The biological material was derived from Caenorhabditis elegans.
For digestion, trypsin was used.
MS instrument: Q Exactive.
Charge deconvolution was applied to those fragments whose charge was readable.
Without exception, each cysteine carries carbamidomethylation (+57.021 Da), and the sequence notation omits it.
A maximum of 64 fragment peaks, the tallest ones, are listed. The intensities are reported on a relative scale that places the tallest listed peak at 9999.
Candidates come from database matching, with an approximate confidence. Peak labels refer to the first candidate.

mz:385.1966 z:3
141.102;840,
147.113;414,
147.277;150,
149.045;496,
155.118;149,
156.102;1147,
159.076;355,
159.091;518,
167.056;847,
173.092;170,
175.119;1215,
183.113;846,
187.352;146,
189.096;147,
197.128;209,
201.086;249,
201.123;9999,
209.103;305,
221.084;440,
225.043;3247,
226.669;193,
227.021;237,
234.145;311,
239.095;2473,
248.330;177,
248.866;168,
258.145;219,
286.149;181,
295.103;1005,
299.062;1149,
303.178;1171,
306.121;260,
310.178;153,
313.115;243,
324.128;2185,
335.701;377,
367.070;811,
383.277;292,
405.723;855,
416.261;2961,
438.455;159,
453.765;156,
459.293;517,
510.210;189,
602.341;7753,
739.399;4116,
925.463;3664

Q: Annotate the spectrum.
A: 201.123 is a_2 | 602.341 is y_4 | 739.399 is y_5 | 925.463 is y_7 | 416.261 is y_3 | 324.128 is internal DAH | 175.119 is y_1 | 303.178 is y_2 | 405.723 is y_6++ | 159.091 is immonium W | 209.103 is internal AH | 510.210 is internal DAHW | 286.149 is y_2-NH3

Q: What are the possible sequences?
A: {"DIDAHWIQR": "very high"}

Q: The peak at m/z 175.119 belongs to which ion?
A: The ion at m/z 175.119 is y_1, corresponding to the last residue (R), charge 1+.

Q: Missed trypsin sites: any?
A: Zero missed sites.